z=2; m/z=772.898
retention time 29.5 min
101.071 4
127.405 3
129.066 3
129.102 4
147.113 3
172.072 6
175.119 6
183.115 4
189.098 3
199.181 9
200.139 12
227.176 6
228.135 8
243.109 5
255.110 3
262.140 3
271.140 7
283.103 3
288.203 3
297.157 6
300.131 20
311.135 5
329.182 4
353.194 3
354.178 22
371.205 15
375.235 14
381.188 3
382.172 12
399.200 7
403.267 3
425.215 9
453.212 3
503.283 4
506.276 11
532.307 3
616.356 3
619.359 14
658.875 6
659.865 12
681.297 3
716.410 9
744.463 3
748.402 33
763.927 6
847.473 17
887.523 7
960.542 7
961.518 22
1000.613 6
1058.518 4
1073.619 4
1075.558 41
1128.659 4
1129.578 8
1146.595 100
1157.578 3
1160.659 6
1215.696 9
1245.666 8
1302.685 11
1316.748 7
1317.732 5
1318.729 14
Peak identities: y1 +R (175.119), y2 +I (288.203), y3 +S (375.235), y4 +M (506.276), y5 +L (619.359), y6 +E (748.402), y7 +V (847.473), y8 +N (961.518), y9 +N (1075.558), y10 +A (1146.595), y11 +V (1245.666), y12 +G (1302.685), b2 +GA (129.066), b3 +N (243.109), b4 +G (300.131), b5 +V (399.200), y10-NH3 (1129.578), b4-NH3 (283.103), b5-H2O (381.188), b5-NH3 (382.172), b6-NH3 (453.212), b8-NH3 (681.297), a2 (101.071), a5 (371.205), int(NG) (172.072), int(NGV) (271.140)
Peptide: GANGVANNVELMSIR
How sure: near certain
Competing matches: none in contention
PTMs: none
Calculated monoisotopic mass: 1543.7777 Da
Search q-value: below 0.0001
From protein: Peptidase S8 and S53 subtilisin kexin sedolisin (Celly_1303, F0RH90)
Probably co-isolated: NLTSQLIEIEKQK, 2+, precursor 772.44. Ions: y1 (147.113), b2 (228.135), b3 (329.182), y3 (403.267), y4 (532.307), y7 (887.523), y9 (1128.659), y10 (1215.696), y11 (1316.748)

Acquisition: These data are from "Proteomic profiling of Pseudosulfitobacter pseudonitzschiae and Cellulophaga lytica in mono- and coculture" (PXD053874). The study's record names Cellulophaga lytica and Pseudosulfitobacter pseudonitzschiae. Conditions of this sample: material: cells from agar colonies; medium: RMAR agar (1.2% agar). Digestion protease: trypsin. The instrument was Orbitrap Exploris 480, and the fragmentation method was HCD.